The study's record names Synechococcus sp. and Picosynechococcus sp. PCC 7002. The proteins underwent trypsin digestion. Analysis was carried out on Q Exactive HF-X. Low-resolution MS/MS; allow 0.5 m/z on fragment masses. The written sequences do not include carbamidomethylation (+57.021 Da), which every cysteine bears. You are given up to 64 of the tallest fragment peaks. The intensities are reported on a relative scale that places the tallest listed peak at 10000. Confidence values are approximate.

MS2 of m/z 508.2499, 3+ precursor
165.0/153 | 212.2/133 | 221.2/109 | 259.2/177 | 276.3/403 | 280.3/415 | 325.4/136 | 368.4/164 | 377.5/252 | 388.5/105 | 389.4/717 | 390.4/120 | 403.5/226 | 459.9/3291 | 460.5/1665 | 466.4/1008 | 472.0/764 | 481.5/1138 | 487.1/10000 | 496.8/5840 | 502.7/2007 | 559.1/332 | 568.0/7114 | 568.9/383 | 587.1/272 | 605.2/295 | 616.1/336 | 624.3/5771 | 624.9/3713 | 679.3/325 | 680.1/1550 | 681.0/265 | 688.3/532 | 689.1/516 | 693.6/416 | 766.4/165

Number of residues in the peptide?
Number of residues: 12.

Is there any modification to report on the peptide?
Modified: yes (oxidation on M1).

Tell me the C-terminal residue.
Lysine, symbol K.

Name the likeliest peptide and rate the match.
M(ox)QLSELRENMQK
Conf.: confident, 99%
Other contenders: none

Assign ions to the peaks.
y6++ at 403.5; y7++ at 459.9; y9++ at 568.0; y10++ at 624.3; y11++ at 688.3; b2 at 276.3; b5 at 605.2; b11-H2O++ or y11-NH3++ at 680.1

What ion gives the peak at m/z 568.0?
It is y9++ at m/z 568.0: the last 9 residues (SELRENMQK), charge 2+.